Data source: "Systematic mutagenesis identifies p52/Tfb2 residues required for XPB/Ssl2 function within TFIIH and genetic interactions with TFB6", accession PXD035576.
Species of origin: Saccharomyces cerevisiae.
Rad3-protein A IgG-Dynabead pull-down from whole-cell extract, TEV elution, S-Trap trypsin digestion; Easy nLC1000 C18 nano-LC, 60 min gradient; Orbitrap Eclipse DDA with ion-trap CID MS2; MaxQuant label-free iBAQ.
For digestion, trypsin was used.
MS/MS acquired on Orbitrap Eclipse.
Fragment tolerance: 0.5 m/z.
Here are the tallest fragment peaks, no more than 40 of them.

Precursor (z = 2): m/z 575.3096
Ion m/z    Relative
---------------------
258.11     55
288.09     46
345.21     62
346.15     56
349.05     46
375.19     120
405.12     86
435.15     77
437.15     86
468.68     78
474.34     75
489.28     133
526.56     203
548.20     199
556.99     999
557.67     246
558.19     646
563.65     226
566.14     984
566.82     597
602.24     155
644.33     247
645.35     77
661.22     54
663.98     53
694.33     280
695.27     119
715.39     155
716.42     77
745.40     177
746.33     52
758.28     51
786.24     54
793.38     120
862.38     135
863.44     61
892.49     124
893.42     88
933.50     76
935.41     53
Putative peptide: DTAFIINVEK (0.99)
Modifications: none | Formula: C52H84N12O17 | Share of listed intensity explained: 33% | Species: Saccharomyces cerevisiae | Precursor neutral mass: 1148.605 Da | Stretches of unproven order: D1-T2, V8-K10
Fragment assignments:
375.19 y3
489.28 y4
602.24 y5
715.39 y6
862.38 y7
933.50 y8
288.09 b3
435.15 b4
548.20 b5
661.22 b6
258.11 y2-H2O
758.28 b7-NH3
566.14 prec-H2O^2
716.42 y6+i
863.44 y7+i